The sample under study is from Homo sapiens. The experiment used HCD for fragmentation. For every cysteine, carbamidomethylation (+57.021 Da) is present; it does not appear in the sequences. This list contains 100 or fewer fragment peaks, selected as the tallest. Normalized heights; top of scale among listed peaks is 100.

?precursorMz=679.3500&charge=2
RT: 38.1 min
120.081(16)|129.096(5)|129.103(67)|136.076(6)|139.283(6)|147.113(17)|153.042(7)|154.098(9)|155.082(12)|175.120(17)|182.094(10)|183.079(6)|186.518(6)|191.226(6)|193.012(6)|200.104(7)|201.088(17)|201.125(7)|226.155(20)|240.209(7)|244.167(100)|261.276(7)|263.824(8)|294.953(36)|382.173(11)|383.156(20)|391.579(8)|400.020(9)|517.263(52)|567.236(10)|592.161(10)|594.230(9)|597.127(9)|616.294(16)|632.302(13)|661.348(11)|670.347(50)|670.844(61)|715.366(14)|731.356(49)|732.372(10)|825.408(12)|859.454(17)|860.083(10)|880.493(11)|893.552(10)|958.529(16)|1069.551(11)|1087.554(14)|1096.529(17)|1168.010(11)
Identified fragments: y1 = 147.11, y2 = 244.17, y5 = 517.26, y7 = 731.36, y8 = 859.45, y9 = 958.53, b2 = 200.10, y1-18 = 129.10, y2-18 = 226.16, y10-18 = 1069.55, b2-18 = 182.09, b2-17 = 183.08, b4-18 = 382.17, b4-17 = 383.16, b11-18 = 1096.53, precursor-18(2+) = 670.35, precursor-17(2+) = 670.84, int(AE) = 201.09
Suggested sequence: QAAEVKVDGSEPK
Match probability: 90%
Modifications: none
Elemental formula: C57H96N16O22
Monoisotopic mass: 1356.6885 Da
Mass error: -2.3 ppm
Explained intensity: 61%
Backbone bonds with an ion: 7 of 12
Protein's organism: Homo sapiens
Observed mass: 1356.685 Da